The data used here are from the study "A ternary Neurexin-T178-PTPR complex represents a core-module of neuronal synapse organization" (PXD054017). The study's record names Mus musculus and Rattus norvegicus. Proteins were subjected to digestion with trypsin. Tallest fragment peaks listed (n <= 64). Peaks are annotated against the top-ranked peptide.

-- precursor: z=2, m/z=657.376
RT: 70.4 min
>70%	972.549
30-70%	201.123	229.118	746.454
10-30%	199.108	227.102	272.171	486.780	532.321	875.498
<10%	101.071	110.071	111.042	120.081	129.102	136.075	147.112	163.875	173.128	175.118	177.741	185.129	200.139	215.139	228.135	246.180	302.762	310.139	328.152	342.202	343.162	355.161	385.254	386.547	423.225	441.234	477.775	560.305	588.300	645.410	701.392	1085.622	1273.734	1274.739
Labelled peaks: 120.081 is immonium F | 175.118 is y1 | 199.108 is int. PE-CO | 201.123 is a2 | 215.139 is int. TL | 227.102 is int. PE | 229.118 is b2 | 272.171 is y2 | 310.139 is int. PET-H2O | 328.152 is int. PET | 342.202 is b3 | 385.254 is y3 | 441.234 is int. IPET | 477.775 is y8-H2O^2 | 486.780 is y8^2 | 532.321 is y4 | 588.300 is int. PETLF | 645.410 is y5 | 746.454 is y6 | 875.498 is y7 | 972.549 is y8 | 1085.622 is y9
Plausible peptides:
  DIIPETLFIPR - 99%
PTMs: none
Theoretical neutral mass: 1312.7391 Da
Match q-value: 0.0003
Precursor neutral mass: 1312.737 Da
Residues whose order the peaks leave open: D1-I2